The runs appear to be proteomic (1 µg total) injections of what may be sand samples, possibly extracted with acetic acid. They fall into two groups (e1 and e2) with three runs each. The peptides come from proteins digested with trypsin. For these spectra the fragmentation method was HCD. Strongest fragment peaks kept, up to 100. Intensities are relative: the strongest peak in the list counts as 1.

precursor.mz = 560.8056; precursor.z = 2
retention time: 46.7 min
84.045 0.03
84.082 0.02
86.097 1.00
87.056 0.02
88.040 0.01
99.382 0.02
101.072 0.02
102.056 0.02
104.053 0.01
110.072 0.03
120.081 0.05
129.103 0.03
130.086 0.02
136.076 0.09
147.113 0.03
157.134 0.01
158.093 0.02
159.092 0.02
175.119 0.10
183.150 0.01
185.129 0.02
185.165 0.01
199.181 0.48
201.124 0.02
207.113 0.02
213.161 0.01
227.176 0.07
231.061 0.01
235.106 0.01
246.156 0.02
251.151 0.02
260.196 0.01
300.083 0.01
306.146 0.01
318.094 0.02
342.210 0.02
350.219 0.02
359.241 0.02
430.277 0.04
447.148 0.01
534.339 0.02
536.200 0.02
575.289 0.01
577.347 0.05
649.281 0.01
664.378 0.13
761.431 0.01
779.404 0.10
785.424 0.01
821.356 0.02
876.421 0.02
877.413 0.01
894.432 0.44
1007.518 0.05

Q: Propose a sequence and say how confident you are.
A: LIDDSFALAR
Estimated confidence: 0.99
Not ruled out: n/a

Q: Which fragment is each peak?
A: 175.119 [y1], 246.156 [y2], 359.241 [y3], 430.277 [y4], 577.347 [y5], 664.378 [y6], 779.404 [y7], 894.432 [y8], 1007.518 [y9], 227.176 [b2], 158.093 [y1-NH3], 876.421 [y8-H2O], 877.413 [y8-NH3], 199.181 [a2], 157.134 [internal AL-CO], 185.129 [internal AL], 207.113 [internal SF-CO], 231.061 [internal DD], 235.106 [internal SF], 300.083 [internal DDS-H2O], 306.146 [internal SFA], 318.094 [internal DDS], 86.097 [Imm-L/I], 88.040 [Imm-D], 120.081 [Imm-F]